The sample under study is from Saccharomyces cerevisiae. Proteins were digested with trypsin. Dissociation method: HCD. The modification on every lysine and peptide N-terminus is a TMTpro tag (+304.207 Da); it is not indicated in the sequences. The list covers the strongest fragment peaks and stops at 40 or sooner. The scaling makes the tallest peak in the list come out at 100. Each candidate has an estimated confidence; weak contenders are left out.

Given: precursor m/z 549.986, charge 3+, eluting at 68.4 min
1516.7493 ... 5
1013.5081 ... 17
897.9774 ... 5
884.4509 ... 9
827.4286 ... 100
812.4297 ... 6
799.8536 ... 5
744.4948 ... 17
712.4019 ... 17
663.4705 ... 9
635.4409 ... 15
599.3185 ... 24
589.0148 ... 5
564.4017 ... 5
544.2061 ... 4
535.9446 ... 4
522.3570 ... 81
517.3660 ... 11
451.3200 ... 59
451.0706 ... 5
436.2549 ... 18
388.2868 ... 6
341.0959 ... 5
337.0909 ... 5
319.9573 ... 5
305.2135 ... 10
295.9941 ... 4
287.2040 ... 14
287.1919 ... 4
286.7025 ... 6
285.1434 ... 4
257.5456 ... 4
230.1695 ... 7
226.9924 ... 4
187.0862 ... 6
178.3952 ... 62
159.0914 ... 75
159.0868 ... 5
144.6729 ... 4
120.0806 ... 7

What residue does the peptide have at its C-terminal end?
Lysine (K).

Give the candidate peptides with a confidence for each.
1. MYLDWLAK, confident, 99%

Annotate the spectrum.
827.43 b4; 522.36 y2; 159.09 W immonium; 451.32 y1; 599.32 b2; 436.25 b1; 712.40 b3; 1013.51 b5; 635.44 y3; 305.21 tag ion